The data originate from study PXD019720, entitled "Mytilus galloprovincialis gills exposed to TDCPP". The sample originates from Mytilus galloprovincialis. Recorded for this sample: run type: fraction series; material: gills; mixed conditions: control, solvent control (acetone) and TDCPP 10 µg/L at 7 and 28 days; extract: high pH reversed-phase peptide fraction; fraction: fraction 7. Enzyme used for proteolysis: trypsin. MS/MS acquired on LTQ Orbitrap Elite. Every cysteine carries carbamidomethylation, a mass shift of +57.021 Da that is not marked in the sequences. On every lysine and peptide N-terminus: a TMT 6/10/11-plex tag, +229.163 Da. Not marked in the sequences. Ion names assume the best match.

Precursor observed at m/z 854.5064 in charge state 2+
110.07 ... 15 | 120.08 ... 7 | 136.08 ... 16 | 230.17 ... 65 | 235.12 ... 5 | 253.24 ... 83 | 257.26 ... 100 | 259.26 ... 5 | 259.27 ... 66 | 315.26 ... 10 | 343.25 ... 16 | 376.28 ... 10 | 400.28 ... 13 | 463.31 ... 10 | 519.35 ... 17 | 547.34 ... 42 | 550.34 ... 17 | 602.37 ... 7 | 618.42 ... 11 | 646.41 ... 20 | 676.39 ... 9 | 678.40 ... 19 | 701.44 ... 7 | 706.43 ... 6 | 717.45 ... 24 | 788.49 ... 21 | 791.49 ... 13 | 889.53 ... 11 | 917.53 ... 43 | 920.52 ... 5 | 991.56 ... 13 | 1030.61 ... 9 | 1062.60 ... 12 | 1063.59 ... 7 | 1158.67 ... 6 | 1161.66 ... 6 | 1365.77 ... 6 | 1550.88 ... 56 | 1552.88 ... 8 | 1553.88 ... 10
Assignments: 376.28 [y1 +K]; 463.31 [y2 +S]; 550.34 [y3 +S]; 678.40 [y4 +Q]; 791.49 [y5 +I]; 920.52 [y6 +E]; 991.56 [y7 +A]; 1062.60 [y8 +A]; 1161.66 [y9 +V]; 1365.77 [y11 +GF]; 343.25 [b1 +L]; 400.28 [b2 +G]; 547.34 [b3 +F]; 646.41 [b4 +V]; 717.45 [b5 +A]; 788.49 [b6 +A]; 917.53 [b7 +E]; 1030.61 [b8 +I]; 1158.67 [b9 +Q]; 315.26 [a1]; 519.35 [a3]; 618.42 [a4]; 889.53 [a7]; 120.08 [imm. F]; 230.17 [cleaved tag]
Best hit: LGFVAAEIQSSK, probability 99%
Modifications: only the fixed ones
Precursor mass error: +0.6 ppm
Share of listed intensity explained: 52%
Bond coverage: 11 of 11
Species: Mytilus galloprovincialis
Measured neutral mass: 1706.998 Da
Order taken from the database: none